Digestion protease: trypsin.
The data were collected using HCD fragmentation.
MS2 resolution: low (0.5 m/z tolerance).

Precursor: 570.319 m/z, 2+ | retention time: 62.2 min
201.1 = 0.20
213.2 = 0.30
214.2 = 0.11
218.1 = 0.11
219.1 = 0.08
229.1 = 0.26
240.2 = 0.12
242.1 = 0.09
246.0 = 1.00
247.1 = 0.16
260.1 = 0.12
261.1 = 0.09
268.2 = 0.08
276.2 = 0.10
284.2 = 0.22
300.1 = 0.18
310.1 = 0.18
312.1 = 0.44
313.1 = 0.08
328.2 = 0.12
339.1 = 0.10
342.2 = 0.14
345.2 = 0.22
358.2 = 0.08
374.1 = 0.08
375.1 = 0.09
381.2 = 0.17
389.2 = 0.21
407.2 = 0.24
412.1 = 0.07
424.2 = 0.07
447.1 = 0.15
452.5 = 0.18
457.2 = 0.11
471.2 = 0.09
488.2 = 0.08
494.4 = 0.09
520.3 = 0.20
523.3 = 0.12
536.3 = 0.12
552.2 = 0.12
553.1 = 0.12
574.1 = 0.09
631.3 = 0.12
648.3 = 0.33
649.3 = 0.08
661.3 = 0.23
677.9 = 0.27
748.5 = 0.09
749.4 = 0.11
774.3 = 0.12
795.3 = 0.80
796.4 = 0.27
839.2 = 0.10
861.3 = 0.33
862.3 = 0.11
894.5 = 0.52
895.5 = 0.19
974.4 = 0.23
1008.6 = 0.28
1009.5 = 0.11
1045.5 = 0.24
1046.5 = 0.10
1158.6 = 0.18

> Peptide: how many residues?
Peptide length = 9 residues.

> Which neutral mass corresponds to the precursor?
M = (m/z − 1.00728) × 2 = 1138.623 Da.

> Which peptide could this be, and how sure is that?
MNVFQLFIK (confidence 0.99)

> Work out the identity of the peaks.
a2 at 218.1, b2-NH3 at 229.1, y2-H2O at 242.1, b2 at 246.0, y2 at 260.1, b3 at 345.2, y3-H2O at 389.2, y3 at 407.2, y4 at 520.3, y5-NH3 at 631.3, y5 at 648.3, y5 M+1 at 649.3, y6 at 795.3, y6 M+1 at 796.4, y7 at 894.5, y7 M+1 at 895.5, y8 at 1008.6, y8 M+1 at 1009.5

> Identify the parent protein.
Uncharacterized protein YqgB (yqgB, P54485), residues 1 to 9.

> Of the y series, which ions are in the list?
y2, y3, y4, y5, y6, y7 and y8.

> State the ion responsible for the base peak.
The identity of the m/z 246.0 peak is b2: the first 2 residues (MN), charge 1+.

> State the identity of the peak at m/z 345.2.
The peak at m/z 345.2 belongs to b3, i.e. the first 3 residues (MNV), charge 1+.